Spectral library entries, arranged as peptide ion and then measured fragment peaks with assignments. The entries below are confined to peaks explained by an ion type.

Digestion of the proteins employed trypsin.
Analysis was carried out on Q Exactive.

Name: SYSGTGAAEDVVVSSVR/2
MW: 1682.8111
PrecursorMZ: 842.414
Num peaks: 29
129.066 4 int(GA)
136.076 16 imm. Y
175.119 17 y1
200.103 8 int(GAA)
223.107 59 a2
228.097 8 int(SGT-H2O)
246.108 5 int(SGT)
251.103 22 b2
320.124 5 b3-H2O
361.219 7 y3
377.145 4 b4-H2O
448.251 29 y4
535.214 5 b6-H2O
547.319 35 y5
606.252 5 b7-H2O
646.388 39 y6
677.292 6 b8-H2O
745.455 40 y7
860.482 50 y8
971.513 6 y9-H2O
989.526 63 y9
1042.551 4 y10-H2O
1060.562 100 y10
1131.600 41 y11
1188.621 82 y12
1289.673 20 y13
1346.690 25 y14
1415.713 6 y15-H2O
1433.722 23 y15
Match confidence: 99%

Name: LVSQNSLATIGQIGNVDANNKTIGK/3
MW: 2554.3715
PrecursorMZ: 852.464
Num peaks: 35
185.165 70 a2
186.088 10 int(GQ)
204.135 23 y2
213.160 32 b2
216.098 25 int(SQ)
299.173 11 int(IGQ)
315.166 9 int(VSQ)
317.219 12 y3
330.141 10 int(SQN)
417.173 8 int(SQNS)
418.266 16 y4
546.361 7 y5
660.405 7 y6
774.448 13 y7
845.485 34 y8
896.489 9 b9-H2O
960.511 49 y9
1059.581 17 y10
1172.115 11 y23^2
1172.620 22 y23^2 M+1
1213.618 20 y12-NH3
1230.645 100 y12
1343.731 47 y13
1454.764 11 y14-NH3
1471.784 9 y14
1511.781 8 y15-NH3
1528.810 90 y15
1641.894 27 y16
1742.941 38 y17
1795.959 10 y18-H2O
1813.977 30 y18
1927.070 10 y19
2014.095 14 y20
2111.116 8 y21-NH3
2128.136 19 y21
Match confidence: 99%